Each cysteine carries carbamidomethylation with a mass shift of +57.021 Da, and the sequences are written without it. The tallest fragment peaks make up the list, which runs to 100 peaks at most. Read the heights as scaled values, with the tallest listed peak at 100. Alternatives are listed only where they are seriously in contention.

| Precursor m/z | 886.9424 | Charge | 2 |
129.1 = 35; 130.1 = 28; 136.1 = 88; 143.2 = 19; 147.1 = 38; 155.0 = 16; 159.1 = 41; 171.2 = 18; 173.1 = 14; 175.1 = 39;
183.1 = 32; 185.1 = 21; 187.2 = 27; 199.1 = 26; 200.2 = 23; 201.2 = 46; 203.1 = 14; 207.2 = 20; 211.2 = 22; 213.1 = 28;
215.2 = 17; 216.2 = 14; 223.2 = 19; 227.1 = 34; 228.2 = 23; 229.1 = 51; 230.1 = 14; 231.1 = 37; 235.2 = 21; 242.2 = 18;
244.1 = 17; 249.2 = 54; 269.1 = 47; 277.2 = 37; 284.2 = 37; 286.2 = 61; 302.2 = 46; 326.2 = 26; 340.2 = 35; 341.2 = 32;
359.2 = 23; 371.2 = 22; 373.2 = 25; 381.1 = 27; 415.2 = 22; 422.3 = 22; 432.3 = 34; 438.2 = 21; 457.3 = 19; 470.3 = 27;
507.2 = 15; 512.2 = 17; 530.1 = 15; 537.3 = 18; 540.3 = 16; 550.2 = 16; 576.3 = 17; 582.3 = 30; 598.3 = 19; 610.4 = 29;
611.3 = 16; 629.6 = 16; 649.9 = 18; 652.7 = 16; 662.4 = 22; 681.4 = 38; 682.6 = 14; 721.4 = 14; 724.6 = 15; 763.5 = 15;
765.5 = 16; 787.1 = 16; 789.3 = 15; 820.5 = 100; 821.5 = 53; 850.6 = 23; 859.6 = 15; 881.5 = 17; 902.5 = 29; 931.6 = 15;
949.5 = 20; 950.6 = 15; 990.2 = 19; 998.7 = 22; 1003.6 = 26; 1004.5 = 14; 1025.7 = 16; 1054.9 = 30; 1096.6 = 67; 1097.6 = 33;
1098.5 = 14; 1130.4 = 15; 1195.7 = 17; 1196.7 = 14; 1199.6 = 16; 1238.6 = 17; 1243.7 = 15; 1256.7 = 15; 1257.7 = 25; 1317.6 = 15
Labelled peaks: 147.1 y1 | 422.3 y4 | 610.4 y6 | 820.5 y8 | 949.5 y9 | 1096.6 y10 | 1195.7 y11 | 277.2 b2 | 507.2 b4 | 129.1 y1-H2O | 249.2 a2 | 550.2 a5 | 821.5 y8 iso1 | 950.6 y9 iso1 | 1097.6 y10 iso1 | 1196.7 y11 iso1
Ranked matches: {"YLTEAVFEPLGMSTSK": "99%"}
Chemical formula: C80H125N17O26S
Precursor error: +0.0 ppm
Measured neutral mass: 1771.870 Da
Stretches of unproven order: Y1-L2, T3-E4, P9-L10, G11-M12, S13-S15

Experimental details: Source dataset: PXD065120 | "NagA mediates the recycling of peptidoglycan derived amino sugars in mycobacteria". The sample was sourced from Mycolicibacterium smegmatis. Sample conditions: material: whole cells; medium: Middlebrook 7H9; time: mid-exponential phase (OD600 0.8); genotype: wild type. Digestion protease: trypsin. The measurements were made on Orbitrap Fusion. Fragment masses are of low resolution, good to about 0.5 m/z.